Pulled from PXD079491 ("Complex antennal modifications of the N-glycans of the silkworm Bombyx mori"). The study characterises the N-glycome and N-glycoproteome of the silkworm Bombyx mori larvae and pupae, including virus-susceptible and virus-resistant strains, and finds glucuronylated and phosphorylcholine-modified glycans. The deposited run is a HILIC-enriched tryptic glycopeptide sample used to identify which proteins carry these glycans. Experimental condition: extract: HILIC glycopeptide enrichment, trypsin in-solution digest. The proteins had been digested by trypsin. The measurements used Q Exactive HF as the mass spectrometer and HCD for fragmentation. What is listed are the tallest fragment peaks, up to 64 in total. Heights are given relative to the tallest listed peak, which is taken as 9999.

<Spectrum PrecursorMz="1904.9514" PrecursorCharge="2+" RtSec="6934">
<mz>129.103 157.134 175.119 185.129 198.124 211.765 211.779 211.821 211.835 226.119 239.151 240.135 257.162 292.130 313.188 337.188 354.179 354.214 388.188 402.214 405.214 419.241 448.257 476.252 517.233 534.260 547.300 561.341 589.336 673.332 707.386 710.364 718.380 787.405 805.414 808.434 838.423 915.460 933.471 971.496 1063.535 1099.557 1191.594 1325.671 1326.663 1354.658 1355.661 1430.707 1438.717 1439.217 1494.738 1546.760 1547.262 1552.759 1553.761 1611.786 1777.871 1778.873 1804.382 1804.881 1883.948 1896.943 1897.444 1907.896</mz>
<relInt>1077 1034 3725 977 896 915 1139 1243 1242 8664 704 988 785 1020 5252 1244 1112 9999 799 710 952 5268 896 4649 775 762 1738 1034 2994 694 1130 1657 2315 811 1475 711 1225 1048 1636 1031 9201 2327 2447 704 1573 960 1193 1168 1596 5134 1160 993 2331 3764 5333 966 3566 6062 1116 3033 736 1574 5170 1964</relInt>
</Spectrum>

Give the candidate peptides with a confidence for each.
ALQYIESQPQKPQQTYQPQPTYQPQQYQPFR - 99%

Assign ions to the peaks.
- 354.21: internal-PQK
- 1063.54: y(8)
- 226.12: internal-QP
- 1778.87: y(14) 13C
- 1553.76: y(12) 13C
- 419.24: y(3)
- 313.19: b(3)
- 1439.22: y(23)^2 13C
- 476.25: b(4)
- 1552.76: y(12)
- 175.12: y(1)
- 1777.87: y(14)
- 1804.88: y(29)-17^2 13C
- 589.34: b(5)
- 1191.59: y(9)
- 718.38: b(6)
- 547.30: y(4)
- 710.36: y(5)
- 933.47: b(8)
- 1438.72: y(23)^2
- 805.41: b(7)
- 838.42: y(6)
- 1355.66: y(10) 13C
- 707.39: internal-PQKPQQ
- 1804.38: y(29)-17^2
- 354.18: internal-QPQ
- 915.46: b(8)-18
- 157.13: a(2)
- 561.34: a(5)
- 292.13: internal-QY
- 185.13: b(2)
- 1354.66: y(10)
- 405.21: internal-LQY
- 448.26: a(4)
- 198.12: internal-QP-28
- 787.41: b(7)-18
- 257.16: internal-QK
- 534.26: internal-QYIE
- 402.21: y(3)-17

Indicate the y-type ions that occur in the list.
y1, y3, y4, y5, y6, y8, y9, y10, y12, y14 and y23.

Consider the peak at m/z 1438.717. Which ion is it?
m/z: 1438.717 | Ion: y(23)^2 | Description: the last 23 residues (PQKPQQTYQPQPTYQPQQYQPFR), charge 2+